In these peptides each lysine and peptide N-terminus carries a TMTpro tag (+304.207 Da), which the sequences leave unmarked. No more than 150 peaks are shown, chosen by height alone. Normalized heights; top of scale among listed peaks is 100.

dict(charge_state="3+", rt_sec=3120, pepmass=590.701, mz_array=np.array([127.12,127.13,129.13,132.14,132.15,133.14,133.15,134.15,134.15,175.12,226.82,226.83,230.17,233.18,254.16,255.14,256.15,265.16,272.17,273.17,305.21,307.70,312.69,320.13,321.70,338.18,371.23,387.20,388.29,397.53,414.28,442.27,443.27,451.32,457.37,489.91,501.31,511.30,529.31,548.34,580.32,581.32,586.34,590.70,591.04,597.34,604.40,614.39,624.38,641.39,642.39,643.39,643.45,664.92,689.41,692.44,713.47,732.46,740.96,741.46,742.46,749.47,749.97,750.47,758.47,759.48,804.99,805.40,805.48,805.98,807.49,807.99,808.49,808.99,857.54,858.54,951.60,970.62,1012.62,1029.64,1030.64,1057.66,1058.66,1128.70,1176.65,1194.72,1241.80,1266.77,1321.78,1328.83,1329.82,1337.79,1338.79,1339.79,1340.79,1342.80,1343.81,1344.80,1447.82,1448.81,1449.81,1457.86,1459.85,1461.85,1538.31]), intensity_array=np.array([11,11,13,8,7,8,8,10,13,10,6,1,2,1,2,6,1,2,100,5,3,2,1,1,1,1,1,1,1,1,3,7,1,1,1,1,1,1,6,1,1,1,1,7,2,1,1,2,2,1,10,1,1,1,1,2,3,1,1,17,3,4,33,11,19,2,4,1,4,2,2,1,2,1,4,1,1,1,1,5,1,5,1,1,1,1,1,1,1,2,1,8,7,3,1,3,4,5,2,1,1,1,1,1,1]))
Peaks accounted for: 175.12 (y1 +R); 272.17 (y2 +P); 387.20 (y3 +D); 1029.64 (y6 +PLK); 1128.70 (y7 +V); 1241.80 (y8 +L); 1328.83 (y9 +S); 664.92 (y9²⁺); 442.27 (b1 +H); 529.31 (b2 +S); 265.16 (b2²⁺); 642.39 (b3 +L); 321.70 (b3²⁺); 741.46 (b4 +V); 371.23 (b4²⁺); 951.60 (b6 +PL); 749.97 (b8²⁺ +KD); 254.16 (y2-H2O); 255.14 (y2-NH3); 511.30 (b2-H2O); 624.38 (b3-H2O); 312.69 (b3-H2O²⁺); 740.96 (b8-H2O²⁺); 414.28 (a1); 501.31 (a2); 614.39 (a3); 713.47 (a4); 590.70 (parent³⁺); 548.34 (internal KD); 643.45 (internal PLK); 758.47 (internal PLKD); 305.21 (whole tag); 127.12 (reporter); 127.13 (reporter); 129.13 (reporter); 132.14 (reporter); 132.15 (reporter); 133.14 (reporter); 133.15 (reporter); 134.15 (reporter); 134.15 (reporter); 256.15 (y2-NH3 iso1); 273.17 (y2 iso1); 443.27 (b1 iso1); 591.04 (parent³⁺ iso1); 643.39 (b3 iso1); 742.46 (b4 iso1); 750.47 (b8²⁺ iso1); 759.48 (internal PLKD iso1); 1030.64 (y6 iso1)
What it could be:
1. HSLVPLKDPR - confident
Formula: C68[13C]14H138N18[15N]4O20; Share of listed intensity explained: 79%; Bond coverage: 8 of 9; Species: Bdellovibrio bacteriovorus; Precursor neutral mass: 1769.081 Da

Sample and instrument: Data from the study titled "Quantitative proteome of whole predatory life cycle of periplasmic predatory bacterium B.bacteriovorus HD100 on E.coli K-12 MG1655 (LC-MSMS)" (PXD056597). organism=Bdellovibrio bacteriovorus HD100. Conditions of this sample: strain: HD100 and K-12 MG1655; material: cell pellet; genotype: wild type; medium: Ca/HEPES buffer. Enzymatic digestion was performed using trypsin. Acquisition was done on Orbitrap Fusion Lumos.